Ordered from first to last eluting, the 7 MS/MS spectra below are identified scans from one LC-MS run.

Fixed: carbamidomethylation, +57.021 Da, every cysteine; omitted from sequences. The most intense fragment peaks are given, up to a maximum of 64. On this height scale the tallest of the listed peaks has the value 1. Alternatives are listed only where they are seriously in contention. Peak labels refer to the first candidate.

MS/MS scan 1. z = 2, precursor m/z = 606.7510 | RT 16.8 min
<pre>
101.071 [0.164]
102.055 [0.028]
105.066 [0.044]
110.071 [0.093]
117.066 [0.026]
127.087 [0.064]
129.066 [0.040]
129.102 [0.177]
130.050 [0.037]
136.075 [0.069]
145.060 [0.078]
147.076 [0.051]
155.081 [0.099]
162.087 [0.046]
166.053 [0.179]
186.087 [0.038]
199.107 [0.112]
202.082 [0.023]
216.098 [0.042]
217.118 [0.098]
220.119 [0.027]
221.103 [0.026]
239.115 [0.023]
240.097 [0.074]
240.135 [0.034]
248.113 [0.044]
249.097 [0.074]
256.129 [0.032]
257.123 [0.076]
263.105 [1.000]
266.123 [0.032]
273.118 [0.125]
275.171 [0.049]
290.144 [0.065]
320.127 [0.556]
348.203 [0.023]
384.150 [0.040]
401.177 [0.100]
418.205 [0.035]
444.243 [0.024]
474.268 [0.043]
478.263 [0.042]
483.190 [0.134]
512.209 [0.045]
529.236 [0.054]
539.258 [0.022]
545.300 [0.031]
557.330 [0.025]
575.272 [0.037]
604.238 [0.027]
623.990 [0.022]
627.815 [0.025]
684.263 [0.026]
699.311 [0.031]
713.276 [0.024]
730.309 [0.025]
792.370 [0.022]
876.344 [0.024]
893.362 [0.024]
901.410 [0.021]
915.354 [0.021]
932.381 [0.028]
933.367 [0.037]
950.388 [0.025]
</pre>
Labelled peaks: y1 at 166.05, y2 at 263.11, y3 at 320.13, y4 at 483.19, y6 at 684.26, b2 at 145.06, b3 at 273.12, b4 at 401.18, b5 at 529.24, b7 at 730.31, b9 at 950.39, y1-CH4SO at 102.06, y2-CH4SO at 199.11, y3-CH4SO at 256.13, b4-NH3 at 384.15, b5-NH3 at 512.21, b7-NH3 at 713.28, b8-NH3 at 876.34, b9-H2O at 932.38, b9-NH3 at 933.37, a2 at 117.07, internal GP-CO at 127.09, internal GP at 155.08, internal GQ at 186.09, internal SN at 202.08, internal QS at 216.10, internal QQ at 257.12, immonium Q at 101.07, immonium Y at 136.08
Interpretation: SGQQQSNYGPM[Oxidation] 0.99
Mods: oxidation on M11
Calculated monoisotopic mass: 1211.4877 Da
Error: -0.2 ppm
Matched intensity: 68%
Cleavages seen: 8 of 10
Taxon: Homo sapiens
Neutral mass: 1211.487 Da

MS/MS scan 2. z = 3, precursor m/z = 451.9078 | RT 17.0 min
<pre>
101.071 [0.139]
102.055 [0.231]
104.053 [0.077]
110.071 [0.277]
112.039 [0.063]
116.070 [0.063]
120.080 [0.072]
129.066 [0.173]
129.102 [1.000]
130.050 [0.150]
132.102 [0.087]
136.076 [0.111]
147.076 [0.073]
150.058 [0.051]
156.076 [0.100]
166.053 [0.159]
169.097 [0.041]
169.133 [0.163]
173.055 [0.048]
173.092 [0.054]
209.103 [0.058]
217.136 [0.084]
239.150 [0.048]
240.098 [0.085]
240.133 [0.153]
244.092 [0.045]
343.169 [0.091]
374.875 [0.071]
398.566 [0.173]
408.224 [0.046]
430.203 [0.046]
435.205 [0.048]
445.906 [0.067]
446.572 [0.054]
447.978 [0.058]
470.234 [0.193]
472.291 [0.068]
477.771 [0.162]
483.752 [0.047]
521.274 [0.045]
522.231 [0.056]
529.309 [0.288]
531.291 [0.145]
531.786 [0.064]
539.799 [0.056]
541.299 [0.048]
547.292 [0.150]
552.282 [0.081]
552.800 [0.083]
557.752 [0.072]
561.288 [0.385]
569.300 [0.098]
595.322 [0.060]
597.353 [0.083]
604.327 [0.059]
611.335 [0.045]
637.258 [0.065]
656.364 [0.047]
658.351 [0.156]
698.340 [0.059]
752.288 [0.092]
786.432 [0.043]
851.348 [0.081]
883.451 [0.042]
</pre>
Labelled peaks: y6 at 656.36, b4 at 470.23, b5 at 569.30, b6 at 698.34, b10²⁺ at 561.29, y1-H2O at 102.06, b5-NH3 at 552.28, b9-H2O²⁺ at 483.75, precursor-H2O³⁺ at 445.91, immonium H at 110.07
Interpretation: RPSEVESKAHLT 0.85; else anything else 0.15
Mods: none
Calculated monoisotopic mass: 1352.7048 Da
Error: -2.4 ppm
Matched intensity: 21%
Cleavages seen: 4 of 11
Taxon: Homo sapiens
Neutral mass: 1352.702 Da

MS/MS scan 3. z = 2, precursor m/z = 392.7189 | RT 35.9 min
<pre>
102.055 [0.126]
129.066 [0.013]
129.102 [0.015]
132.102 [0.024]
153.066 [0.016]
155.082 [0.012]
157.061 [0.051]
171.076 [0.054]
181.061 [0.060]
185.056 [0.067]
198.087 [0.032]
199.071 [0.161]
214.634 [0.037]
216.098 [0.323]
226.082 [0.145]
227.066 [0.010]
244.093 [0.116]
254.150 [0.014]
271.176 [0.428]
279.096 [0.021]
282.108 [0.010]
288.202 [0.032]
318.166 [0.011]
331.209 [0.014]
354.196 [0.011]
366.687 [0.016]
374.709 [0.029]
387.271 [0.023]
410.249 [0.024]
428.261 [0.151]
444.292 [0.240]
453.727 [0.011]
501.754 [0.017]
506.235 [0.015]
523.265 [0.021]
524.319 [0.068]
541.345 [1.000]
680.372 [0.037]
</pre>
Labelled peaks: y1 at 132.10, y2 at 288.20, y3 at 387.27, y4 at 444.29, y5 at 541.35, y5²⁺ at 271.18, b2 at 244.09, y5-NH3 at 524.32, b2-H2O at 226.08, b2-NH3 at 227.07, b6-H2O²⁺ at 318.17, a2 at 216.10, internal PG at 155.08, internal PGV at 254.15, internal PGVR at 410.25, immonium E at 102.06
Interpretation: NEPGVRL 0.99
Mods: none
Calculated monoisotopic mass: 783.4239 Da
Error: -0.8 ppm
Matched intensity: 75%
Cleavages seen: 5 of 6
Taxon: Homo sapiens
Neutral mass: 783.423 Da

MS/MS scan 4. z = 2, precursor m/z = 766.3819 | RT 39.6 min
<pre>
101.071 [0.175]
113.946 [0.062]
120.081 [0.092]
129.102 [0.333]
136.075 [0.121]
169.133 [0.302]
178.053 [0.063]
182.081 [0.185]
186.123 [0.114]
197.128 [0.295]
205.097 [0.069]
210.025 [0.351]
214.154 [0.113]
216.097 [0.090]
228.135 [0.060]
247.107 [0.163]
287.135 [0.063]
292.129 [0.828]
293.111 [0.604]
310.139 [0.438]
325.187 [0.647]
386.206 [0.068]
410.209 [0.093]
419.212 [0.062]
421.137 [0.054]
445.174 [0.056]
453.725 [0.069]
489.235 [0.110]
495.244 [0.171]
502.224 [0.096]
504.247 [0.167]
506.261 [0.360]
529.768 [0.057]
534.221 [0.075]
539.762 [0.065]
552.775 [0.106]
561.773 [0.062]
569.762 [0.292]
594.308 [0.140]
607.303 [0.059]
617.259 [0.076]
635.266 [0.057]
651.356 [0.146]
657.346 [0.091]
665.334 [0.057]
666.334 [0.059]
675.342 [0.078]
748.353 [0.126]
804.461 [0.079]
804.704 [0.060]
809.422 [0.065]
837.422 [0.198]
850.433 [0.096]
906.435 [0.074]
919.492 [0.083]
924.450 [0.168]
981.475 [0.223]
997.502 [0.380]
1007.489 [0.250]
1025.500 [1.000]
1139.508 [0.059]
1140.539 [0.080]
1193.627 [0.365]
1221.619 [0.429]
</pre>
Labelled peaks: y1 at 182.08, y2 at 310.14, y4 at 506.26, y5 at 607.30, b6 at 665.33, b8 at 837.42, b8²⁺ at 419.21, b9 at 924.45, b10 at 1025.50, b11²⁺ at 561.77, b12 at 1221.62, b13²⁺ at 675.34, y2-H2O at 292.13, y2-NH3 at 293.11, y4-NH3 at 489.24, y7-NH3 at 748.35, b8-H2O²⁺ at 410.21, b9-H2O at 906.44, b9-H2O²⁺ at 453.73, b10-H2O at 1007.49, b10-H2O²⁺ at 504.25, b11-H2O²⁺ at 552.78, b13-H2O²⁺ at 666.33, a8 at 809.42, a10 at 997.50, a12 at 1193.63, internal PV-CO at 169.13, internal PV at 197.13, internal VQ at 228.14, internal PVQ at 325.19, immonium Q at 101.07, immonium Y at 136.08
Interpretation: RPPNEATASTPVQY with an M+1 precursor 0.99
Mods: none
Calculated monoisotopic mass: 1529.7474 Da
Matched intensity: 69%
Cleavages seen: 7 of 13
Taxon: Homo sapiens
Neutral mass: 1530.749 Da (M+1 peak)

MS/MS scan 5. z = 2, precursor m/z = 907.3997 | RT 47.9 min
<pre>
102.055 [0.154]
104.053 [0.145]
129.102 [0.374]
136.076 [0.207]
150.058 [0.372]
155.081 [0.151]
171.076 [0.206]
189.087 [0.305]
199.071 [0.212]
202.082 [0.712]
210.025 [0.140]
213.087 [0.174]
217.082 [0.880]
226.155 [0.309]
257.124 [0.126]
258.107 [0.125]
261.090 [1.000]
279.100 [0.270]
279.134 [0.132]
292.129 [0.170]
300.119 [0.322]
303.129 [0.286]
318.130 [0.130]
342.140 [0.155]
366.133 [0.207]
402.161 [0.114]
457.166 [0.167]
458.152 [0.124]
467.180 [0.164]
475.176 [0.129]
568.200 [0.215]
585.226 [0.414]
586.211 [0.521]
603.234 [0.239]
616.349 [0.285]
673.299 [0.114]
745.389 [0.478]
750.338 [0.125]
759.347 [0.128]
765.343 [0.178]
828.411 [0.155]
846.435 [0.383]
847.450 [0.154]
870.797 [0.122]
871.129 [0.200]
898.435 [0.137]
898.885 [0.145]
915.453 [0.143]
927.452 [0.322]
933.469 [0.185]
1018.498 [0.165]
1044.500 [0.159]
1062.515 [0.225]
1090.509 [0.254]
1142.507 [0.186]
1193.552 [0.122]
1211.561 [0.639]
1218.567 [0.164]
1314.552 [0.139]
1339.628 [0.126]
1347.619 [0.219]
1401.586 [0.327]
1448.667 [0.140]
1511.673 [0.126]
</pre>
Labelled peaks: y1 at 150.06, y2 at 279.10, y3 at 366.13, y4 at 467.18, y10 at 1211.56, y12 at 1339.63, y14 at 1511.67, b2 at 202.08, b3 at 303.13, b5 at 475.18, b7 at 603.23, b10 at 927.45, b11 at 1090.51, b12 at 1218.57, b13 at 1347.62, b14 at 1448.67, y2-H2O at 261.09, y10-H2O at 1193.55, b4-H2O at 342.14, b5-H2O at 457.17, b5-NH3 at 458.15, b7-H2O at 585.23, b7-NH3 at 586.21, b15-H2O²⁺ at 759.35, a11 at 1062.52, precursor-NH3²⁺ at 898.89, internal TS-H2O at 171.08, internal TS at 189.09, internal SE-H2O at 199.07, internal SE at 217.08, internal PK at 226.16, internal QE at 258.11, internal YQ at 292.13, internal ETS-H2O at 300.12, internal ETS at 318.13, internal PKVYQ at 616.35, internal PKVYQE at 745.39, immonium E at 102.06, immonium M at 104.05, immonium Y at 136.08
Interpretation: SNTGDGAPKVYQETSEM 0.99
Mods: none
Calculated monoisotopic mass: 1812.7836 Da
Error: +0.7 ppm
Matched intensity: 72%
Cleavages seen: 11 of 16
Taxon: Homo sapiens
Neutral mass: 1812.785 Da

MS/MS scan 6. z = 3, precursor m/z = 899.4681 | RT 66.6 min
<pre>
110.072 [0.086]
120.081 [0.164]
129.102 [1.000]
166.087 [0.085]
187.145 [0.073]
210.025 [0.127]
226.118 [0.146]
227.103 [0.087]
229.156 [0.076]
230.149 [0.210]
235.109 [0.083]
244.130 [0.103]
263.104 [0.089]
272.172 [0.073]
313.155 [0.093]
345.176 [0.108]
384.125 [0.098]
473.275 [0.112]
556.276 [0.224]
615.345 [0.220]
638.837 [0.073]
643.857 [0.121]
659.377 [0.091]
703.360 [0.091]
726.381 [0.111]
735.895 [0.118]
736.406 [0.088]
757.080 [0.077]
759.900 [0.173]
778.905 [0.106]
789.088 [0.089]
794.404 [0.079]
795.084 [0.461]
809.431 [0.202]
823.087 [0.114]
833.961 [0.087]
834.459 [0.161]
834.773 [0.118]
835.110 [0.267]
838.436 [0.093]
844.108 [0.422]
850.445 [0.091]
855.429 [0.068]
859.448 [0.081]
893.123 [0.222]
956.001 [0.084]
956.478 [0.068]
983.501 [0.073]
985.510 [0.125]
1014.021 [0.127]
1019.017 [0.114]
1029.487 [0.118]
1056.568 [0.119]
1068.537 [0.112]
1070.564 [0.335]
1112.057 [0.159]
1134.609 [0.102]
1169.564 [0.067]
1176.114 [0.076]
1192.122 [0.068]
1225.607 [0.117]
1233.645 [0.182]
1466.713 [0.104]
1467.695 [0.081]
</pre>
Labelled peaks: y1 at 166.09, y2 at 313.16, y4 at 556.28, y6 at 726.38, y7 at 855.43, y9 at 1029.49, y11 at 1225.61, y14 at 1466.71, y18²⁺ at 983.50, y19²⁺ at 1019.02, y20²⁺ at 1068.54, y21²⁺ at 1112.06, y22²⁺ at 1176.11, b2 at 230.15, b3 at 345.18, b4 at 473.28, b6 at 659.38, b8 at 859.45, b11²⁺ at 615.35, b12²⁺ at 643.86, b14²⁺ at 735.90, b16²⁺ at 833.96, b19²⁺ at 985.51, b20²⁺ at 1014.02, b21²⁺ at 1070.56, b22²⁺ at 1134.61, b23²⁺ at 1192.12, precursor-H2O³⁺ at 893.12, internal DF-CO at 235.11, internal KD at 244.13, internal DF at 263.10, immonium F at 120.08, b16²⁺ 13C at 834.46
Interpretation: TKDKSVAEKNKGPSPVSSEGIKDFF with an M+1 precursor 0.99
Mods: none
Calculated monoisotopic mass: 2694.3865 Da
Matched intensity: 46%
Cleavages seen: 18 of 24
Taxon: Homo sapiens
Neutral mass: 2695.382 Da (M+1 peak)

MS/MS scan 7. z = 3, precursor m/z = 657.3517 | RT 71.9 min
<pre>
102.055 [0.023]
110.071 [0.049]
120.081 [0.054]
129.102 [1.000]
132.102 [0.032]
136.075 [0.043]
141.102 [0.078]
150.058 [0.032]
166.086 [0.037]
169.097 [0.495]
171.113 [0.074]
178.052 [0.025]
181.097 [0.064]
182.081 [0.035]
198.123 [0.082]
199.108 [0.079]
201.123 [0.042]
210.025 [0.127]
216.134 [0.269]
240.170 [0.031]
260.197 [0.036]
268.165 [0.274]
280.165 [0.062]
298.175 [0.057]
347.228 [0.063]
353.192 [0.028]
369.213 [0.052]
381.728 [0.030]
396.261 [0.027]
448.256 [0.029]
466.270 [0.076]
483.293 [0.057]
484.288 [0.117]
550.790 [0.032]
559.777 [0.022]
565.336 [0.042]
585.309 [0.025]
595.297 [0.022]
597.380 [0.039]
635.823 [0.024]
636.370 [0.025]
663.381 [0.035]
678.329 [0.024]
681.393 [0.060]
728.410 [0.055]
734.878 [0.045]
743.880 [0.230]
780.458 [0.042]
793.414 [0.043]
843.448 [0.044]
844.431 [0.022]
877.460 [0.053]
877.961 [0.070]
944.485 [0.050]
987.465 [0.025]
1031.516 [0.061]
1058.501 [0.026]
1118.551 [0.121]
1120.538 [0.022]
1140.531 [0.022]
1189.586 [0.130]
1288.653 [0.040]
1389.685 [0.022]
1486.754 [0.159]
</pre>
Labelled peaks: y1 at 132.10, y2 at 260.20, y3 at 347.23, y4 at 484.29, y6 at 728.41, y8 at 944.49, y9 at 1031.52, y10 at 1118.55, y10²⁺ at 559.78, y11 at 1189.59, y11²⁺ at 595.30, y12 at 1288.65, y14 at 1486.75, y14²⁺ at 743.88, y15²⁺ at 793.41, y17²⁺ at 877.46, y17³⁺ at 585.31, b2 at 216.13, b5 at 483.29, b7 at 681.39, b8 at 780.46, y12-H2O²⁺ at 635.82, b2-H2O at 198.12, b2-NH3 at 199.11, b5-NH3 at 466.27, b7-H2O at 663.38, b8-H2O²⁺ at 381.73, b14-NH3²⁺ at 678.33, internal PA-CO at 141.10, internal PA at 169.10, internal AV at 171.11, internal TV at 201.12, internal PAV at 268.17, internal VPT-H2O at 280.17, internal VPT at 298.18, internal HSK at 353.19, internal AVPT at 369.21, internal KPAV at 396.26, internal PAVPTV at 565.34, immonium H at 110.07, y17²⁺ 13C at 877.96
Interpretation: SKPAVPTVASSTDMLHSKL with an M+1 precursor 0.99
Mods: none
Calculated monoisotopic mass: 1968.0350 Da
Matched intensity: 65%
Cleavages seen: 13 of 18
Taxon: Homo sapiens
Neutral mass: 1969.033 Da (M+1 peak)

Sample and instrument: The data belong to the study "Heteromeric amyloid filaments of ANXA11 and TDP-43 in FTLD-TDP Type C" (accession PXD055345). Origin (species): Homo sapiens. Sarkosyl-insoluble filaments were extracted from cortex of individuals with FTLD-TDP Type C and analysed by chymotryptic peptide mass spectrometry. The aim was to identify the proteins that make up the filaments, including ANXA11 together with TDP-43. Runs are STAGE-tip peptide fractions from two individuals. Recorded for this sample: material: prefrontal cortex, sarkosyl-insoluble filament extract; clinical group: FTLD-TDP type C; extract: sarkosyl-insoluble, chymotrypsin digest; fraction: 1. Peptides were produced with chymotrypsin as the protease. Fragmentation by HCD; spectra measured on Q Exactive Plus.